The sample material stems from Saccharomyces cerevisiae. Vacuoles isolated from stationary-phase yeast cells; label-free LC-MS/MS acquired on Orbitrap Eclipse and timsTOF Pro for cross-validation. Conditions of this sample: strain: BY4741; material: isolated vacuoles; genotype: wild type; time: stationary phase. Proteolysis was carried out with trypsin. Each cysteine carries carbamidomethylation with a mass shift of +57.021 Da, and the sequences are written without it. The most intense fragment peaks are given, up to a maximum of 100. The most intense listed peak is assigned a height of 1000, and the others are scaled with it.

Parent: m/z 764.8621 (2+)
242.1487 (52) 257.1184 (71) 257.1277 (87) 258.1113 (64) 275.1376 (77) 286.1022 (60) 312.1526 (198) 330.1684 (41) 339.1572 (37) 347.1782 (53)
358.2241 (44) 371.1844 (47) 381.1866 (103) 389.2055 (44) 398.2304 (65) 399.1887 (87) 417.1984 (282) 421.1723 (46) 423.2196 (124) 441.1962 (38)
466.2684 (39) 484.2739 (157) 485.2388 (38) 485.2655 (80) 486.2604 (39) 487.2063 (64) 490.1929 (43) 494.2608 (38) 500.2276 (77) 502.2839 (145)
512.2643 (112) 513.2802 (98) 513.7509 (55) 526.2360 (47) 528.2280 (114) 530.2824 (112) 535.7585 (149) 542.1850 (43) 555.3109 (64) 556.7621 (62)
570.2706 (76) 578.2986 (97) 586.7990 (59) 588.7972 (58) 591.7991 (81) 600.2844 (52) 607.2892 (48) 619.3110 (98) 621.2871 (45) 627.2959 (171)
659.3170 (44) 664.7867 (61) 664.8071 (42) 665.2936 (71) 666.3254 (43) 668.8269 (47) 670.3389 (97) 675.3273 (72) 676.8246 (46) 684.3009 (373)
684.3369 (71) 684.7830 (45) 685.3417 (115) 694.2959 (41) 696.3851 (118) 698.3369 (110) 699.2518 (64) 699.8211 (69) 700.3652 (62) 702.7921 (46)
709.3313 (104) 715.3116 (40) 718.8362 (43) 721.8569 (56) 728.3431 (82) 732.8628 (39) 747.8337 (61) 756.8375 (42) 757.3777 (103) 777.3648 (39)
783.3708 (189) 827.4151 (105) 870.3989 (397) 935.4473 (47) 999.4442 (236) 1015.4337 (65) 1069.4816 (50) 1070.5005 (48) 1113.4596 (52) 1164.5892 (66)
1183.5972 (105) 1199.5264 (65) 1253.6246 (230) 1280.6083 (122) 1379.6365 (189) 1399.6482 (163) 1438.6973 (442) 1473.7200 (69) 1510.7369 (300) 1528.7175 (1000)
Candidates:
- LSESIESVNM(ox)FEK (near certain, 99%)
Modified residues: oxidation on M10
Molecular formula: C65H105N15O25S
Calculated mass: 1527.7127 Da
Bonds covered: 8 of 12
Protein match: Endoplasmic oxidoreductin-1 (ERO1, Q03103)
Location: 406-418
Precursor neutral mass: 1527.710 Da
Stretches of unproven order: L1-S2, N9-M10, F11-K13
Annotation:
mz,ion
312.15,b3-H2O
330.17,b3
389.21,a4
399.19,b4-H2O
417.20,b4
423.22,y3
500.23,y8^2+
502.28,a5
512.26,b5-H2O
530.28,b5
556.76,y9^2+
600.28,y10^2+
659.32,b6
664.81,y11^2+
684.30,y5
728.34,b7-H2O
732.86,precursor-CH4SO^2+
783.37,y6
827.42,b8-H2O
870.40,y7
935.45,y8-CH4SO
999.44,y8
1528.72,precursor